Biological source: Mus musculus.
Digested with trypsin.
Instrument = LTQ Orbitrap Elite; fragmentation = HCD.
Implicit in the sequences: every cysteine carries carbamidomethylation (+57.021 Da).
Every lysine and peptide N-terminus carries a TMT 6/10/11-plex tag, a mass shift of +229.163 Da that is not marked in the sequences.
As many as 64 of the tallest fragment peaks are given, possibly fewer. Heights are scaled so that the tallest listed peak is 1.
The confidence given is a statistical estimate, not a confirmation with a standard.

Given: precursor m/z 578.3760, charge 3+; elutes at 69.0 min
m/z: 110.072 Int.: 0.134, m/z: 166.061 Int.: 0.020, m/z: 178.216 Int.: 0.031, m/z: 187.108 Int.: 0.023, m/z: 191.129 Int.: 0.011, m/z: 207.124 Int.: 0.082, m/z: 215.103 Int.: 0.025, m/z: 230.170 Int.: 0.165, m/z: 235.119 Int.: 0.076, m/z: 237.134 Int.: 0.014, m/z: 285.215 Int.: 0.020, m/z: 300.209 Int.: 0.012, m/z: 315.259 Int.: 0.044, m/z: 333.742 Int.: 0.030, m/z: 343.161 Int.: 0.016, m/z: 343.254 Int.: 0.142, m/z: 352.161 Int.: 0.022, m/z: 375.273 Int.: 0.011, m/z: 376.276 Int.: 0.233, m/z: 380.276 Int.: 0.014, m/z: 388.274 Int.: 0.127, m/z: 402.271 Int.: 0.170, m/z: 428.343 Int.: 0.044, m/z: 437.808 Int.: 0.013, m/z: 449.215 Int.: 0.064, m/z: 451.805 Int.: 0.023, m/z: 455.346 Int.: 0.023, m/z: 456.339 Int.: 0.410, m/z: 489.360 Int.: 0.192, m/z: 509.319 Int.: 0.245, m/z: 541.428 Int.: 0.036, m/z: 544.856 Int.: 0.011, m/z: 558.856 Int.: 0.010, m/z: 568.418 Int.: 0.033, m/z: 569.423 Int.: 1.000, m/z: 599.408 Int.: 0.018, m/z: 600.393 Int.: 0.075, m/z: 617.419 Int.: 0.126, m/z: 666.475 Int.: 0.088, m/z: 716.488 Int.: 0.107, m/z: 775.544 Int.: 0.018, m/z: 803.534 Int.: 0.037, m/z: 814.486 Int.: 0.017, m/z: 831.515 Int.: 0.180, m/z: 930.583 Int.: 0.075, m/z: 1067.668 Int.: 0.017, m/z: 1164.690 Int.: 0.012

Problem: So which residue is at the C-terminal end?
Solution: Lysine, K.

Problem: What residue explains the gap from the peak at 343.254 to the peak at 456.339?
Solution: Gap of 113.085 observed, consistent with residue mass 113.084 for leucine or isoleucine (L/I).

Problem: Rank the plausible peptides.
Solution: LILPHVDVQLK
How sure: almost certain, 99%

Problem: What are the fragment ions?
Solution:
- imm(H), 110.072
- internal-VD-CO, 187.108
- internal-PH-CO, 207.124
- internal-VD, 215.103
- whole tag, 230.170
- internal-PH, 235.119
- internal-HV, 237.134
- a(1), 315.259
- internal-DVQ, 343.161
- b(1), 343.254
- internal-HVD, 352.161
- y(1), 376.276
- b(5)++, 402.271
- a(2), 428.343
- internal-PHVD, 449.215
- b(6)++, 451.805
- b(2), 456.339
- y(2), 489.360
- b(7)++, 509.319
- a(3), 541.428
- b(8)++, 558.856
- b(3), 569.423
- y(3)-H2O, 599.408
- y(3)-NH3, 600.393
- y(3), 617.419
- b(4), 666.475
- y(4), 716.488
- a(5), 775.544
- b(5), 803.534
- y(5)-NH3, 814.486
- y(5), 831.515
- y(6), 930.583
- y(8), 1164.690

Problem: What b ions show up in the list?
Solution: b1, b2, b3, b4, b5, b6, b7 and b8.

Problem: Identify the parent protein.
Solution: Isocitrate dehydrogenase [NADP], mitochondrial (Idh2, P54071), residues 70 to 80.

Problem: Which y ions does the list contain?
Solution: y1, y2, y3, y4, y5, y6 and y8.

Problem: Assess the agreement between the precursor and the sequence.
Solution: Referenced to the computed m/z of 578.3745, the error is +2.6 ppm.